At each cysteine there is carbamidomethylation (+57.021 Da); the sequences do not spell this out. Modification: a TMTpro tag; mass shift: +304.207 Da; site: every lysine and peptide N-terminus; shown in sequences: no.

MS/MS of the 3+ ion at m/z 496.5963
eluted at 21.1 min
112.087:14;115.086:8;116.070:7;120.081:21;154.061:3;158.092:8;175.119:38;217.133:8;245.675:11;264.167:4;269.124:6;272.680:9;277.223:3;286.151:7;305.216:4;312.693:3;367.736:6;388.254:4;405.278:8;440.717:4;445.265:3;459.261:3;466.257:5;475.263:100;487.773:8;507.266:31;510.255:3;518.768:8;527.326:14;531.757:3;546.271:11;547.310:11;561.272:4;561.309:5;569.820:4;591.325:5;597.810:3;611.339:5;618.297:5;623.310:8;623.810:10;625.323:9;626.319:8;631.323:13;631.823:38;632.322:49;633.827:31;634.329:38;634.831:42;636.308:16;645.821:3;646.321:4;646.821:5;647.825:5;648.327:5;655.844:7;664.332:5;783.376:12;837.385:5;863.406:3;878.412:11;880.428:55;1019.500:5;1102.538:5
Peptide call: M[Oxidation]RPFEGFQR [very strong, 99%]
PTMs: oxidation on M1 | Molecular formula: C60[13C]7H103N17[15N]2O17S | Calculated mass: 1486.7676 Da | Intensity explained: 43% | Bonds covered: 6 of 8 | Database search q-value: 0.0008 | From protein: Heterogeneous nuclear ribonucleoprotein U-like protein 1 (HNRNPUL1, Q9BUJ2) | Position in protein: 518-526 | Protein's organism: Homo sapiens | Observed mass: 1486.767 Da | Stretches of unproven order: G6-Q8
Fragment annotation: y1+ +R at 175.119 | y4+ +GFQ at 507.266 | y5+ +E at 636.308 | y6+ +F at 783.376 | y7+ +P at 880.428 | y7++ at 440.717 | y8++ +R at 518.768 | y1-NH3+ at 158.092 | y2-NH3+ at 286.151 | y5-H2O+ at 618.297 | y7-NH3+ at 863.406 | y8-NH3+ at 1019.500 | y8-NH3++ at 510.255 | b2-NH3+ at 591.325 | b8-H2O++ at 648.327 | prec-CH4SO+++ at 475.263 | immonium R-NH3 at 112.087 | immonium F at 120.081 | cleaved tag at 305.216

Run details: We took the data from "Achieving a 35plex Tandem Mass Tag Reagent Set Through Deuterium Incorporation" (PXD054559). Biological source: Homo sapiens. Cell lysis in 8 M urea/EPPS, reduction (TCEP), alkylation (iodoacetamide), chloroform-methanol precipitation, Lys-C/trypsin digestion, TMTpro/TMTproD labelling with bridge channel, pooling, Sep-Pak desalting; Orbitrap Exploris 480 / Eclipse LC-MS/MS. The sample: material: cells. The protease used was trypsin. Method used for fragmentation: HCD.